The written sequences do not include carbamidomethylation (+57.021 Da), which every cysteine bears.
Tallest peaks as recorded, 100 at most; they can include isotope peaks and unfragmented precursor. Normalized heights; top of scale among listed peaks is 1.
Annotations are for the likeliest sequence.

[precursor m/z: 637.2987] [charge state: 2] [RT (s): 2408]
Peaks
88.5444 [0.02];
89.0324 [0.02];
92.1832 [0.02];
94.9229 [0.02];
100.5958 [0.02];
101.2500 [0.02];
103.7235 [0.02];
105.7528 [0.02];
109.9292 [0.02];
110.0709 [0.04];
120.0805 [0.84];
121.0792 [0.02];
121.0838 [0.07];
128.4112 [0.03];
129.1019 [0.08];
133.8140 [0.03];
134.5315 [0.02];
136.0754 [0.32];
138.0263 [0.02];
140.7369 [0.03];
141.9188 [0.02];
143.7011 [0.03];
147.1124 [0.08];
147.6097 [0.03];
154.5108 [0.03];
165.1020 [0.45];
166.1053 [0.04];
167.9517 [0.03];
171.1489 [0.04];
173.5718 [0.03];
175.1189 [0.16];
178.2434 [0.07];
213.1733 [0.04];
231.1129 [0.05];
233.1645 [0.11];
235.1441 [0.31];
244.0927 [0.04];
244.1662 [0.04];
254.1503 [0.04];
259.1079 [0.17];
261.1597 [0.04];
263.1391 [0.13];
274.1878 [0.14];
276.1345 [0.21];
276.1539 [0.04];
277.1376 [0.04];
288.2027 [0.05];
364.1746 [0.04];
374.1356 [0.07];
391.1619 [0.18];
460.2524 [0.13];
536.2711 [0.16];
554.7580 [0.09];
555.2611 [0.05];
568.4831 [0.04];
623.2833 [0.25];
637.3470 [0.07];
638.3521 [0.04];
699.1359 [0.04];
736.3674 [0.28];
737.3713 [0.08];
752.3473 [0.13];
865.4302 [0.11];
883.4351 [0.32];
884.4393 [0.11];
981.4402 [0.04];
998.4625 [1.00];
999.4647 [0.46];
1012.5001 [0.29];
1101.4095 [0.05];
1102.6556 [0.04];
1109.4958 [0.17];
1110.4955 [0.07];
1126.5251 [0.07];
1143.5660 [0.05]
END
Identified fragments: 120.0805 immonium F | 121.0838 immonium F isotope | 175.1189 y1+ | 233.1645 internal FL-CO | 244.0927 internal QD | 259.1079 b2-NH3+ | 261.1597 internal FL | 274.1878 y2+ | 276.1345 b2+ | 277.1376 b2+ isotope | 374.1356 b3-NH3+ | 391.1619 b3+ | 460.2524 y4+ | 554.7580 y9-H2O++ | 555.2611 y9-H2O++ isotope | 623.2833 y5+ | 736.3674 y6+ | 737.3713 y6+ isotope | 865.4302 y7-H2O+ | 883.4351 y7+ | 884.4393 y7+ isotope | 981.4402 y8-NH3+ | 998.4625 y8+ | 999.4647 y8+ isotope | 1109.4958 y9-NH3+ | 1110.4955 y9-NH3+ isotope | 1126.5251 y9+
Assignment: FQDFLM[Dioxidation]GEVR
Probability correct: 90%
Modified residues: dioxidation on M6
Elemental formula: C56H84N14O18S
Calculated monoisotopic mass: 1272.5809 Da
Precursor error: +1.5 ppm
Share of listed intensity explained: 62%
Cleavages seen: 8 of 9
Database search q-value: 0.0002
Precursor neutral mass: 1272.583 Da
Order not shown by the fragments: G7-E8

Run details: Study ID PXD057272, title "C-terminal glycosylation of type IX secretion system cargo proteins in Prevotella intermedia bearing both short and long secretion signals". The sample is from Prevotella intermedia ATCC 25611 = DSM 20706. The sample was digested using trypsin. The spectra were recorded on Orbitrap Fusion Lumos.